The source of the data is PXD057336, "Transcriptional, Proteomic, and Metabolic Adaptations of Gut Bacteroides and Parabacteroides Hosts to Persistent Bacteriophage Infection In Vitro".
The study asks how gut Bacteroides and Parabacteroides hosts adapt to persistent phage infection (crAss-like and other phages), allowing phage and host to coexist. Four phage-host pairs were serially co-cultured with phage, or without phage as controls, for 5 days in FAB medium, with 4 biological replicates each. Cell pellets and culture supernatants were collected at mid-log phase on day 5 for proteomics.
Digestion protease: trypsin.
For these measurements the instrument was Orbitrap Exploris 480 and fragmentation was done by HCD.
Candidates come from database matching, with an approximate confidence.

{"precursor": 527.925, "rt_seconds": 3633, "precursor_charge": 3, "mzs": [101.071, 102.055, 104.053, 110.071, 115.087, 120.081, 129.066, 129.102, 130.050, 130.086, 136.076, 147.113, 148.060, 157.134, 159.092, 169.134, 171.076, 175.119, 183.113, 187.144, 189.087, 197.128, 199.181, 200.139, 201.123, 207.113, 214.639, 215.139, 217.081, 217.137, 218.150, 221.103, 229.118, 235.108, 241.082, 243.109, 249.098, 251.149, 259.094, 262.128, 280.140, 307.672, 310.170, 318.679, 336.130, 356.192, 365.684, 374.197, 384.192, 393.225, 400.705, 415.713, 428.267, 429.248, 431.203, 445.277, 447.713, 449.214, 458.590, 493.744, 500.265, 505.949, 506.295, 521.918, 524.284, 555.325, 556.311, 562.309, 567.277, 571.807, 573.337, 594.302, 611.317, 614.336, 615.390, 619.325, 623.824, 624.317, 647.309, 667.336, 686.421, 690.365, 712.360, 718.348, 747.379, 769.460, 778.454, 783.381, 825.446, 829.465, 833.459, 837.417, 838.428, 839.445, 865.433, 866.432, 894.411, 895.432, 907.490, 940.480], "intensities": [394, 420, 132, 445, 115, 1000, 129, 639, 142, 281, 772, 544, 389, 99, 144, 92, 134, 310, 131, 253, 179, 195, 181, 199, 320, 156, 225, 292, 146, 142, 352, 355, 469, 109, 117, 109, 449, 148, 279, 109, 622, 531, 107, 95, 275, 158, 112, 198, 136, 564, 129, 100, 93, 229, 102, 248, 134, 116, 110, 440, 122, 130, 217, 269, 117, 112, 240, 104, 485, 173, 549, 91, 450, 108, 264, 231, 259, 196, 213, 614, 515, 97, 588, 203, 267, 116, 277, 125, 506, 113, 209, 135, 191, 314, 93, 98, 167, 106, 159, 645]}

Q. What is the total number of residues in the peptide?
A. The peptide has 13 residues.

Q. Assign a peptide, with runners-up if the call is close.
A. (-17.03)-QHSLFWADGEPRR
Conf.: confident, 99%

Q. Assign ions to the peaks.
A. 101.071 imm. Q, 102.055 imm. E, 110.071 imm. H, 120.081 imm. F, 159.092 imm. W, 175.119 y1, 214.639 y3^2+, 221.103 a2, 249.098 b2, 307.672 y5^2+, 336.130 b3, 400.705 y7^2+, 431.203 b4-H2O, 449.214 b4, 493.744 y8^2+, 521.918 p-H2O^3+, 567.277 y9^2+, 614.336 y5, 623.824 y10^2+, 667.336 y11^2+, 783.381 y7-NH3
Probable co-eluting peptide: AAHLPEQM(+15.99)IQNIAK (3+, m/z 527.28): 147.113 y1, 218.150 y2, 280.140 b3, 393.225 b4, 445.277 y4, 573.337 y5, 686.421 y6, 747.379 b7, 833.459 y7, 894.411 b8